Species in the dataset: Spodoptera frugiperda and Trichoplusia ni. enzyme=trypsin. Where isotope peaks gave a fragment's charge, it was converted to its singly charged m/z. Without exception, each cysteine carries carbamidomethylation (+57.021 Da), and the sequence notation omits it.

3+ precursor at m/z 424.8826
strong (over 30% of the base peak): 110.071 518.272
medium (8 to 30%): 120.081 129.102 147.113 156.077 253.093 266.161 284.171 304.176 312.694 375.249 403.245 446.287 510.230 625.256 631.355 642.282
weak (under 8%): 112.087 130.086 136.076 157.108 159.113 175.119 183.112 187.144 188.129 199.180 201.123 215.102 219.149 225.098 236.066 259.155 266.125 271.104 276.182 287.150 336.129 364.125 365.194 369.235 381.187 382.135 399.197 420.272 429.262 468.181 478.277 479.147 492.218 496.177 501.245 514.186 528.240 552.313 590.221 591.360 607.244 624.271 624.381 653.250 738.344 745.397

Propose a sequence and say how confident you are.
RFVDLNEDHK
Confidence: 0.99
Competing matches: none

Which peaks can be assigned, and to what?
110.071 imm(H), 112.087 imm(R-NH3), 120.081 imm(F), 129.102 y1-H2O, 130.086 y1-NH3, 147.113 y1, 215.102 VD internal, 225.098 DH-CO internal, 253.093 DH internal, 266.161 y2-H2O, 276.182 a2, 284.171 y2, 287.150 b2-NH3, 304.176 b2, 364.125 EDH-H2O internal, 375.249 a3, 381.187 y3-H2O, 382.135 EDH internal, 399.197 y3, 403.245 b3, 496.177 NEDH internal, 501.245 b4-NH3, 510.230 y4-H2O, 518.272 b4, 528.240 y4, 624.271 y5-H2O, 625.256 y5-NH3, 631.355 b5, 642.282 y5, 738.344 y6-NH3, 745.397 b6

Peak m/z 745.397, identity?
The peak at m/z 745.397 is the ion b6, which here means the first 6 residues (RFVDLN), charge 1+.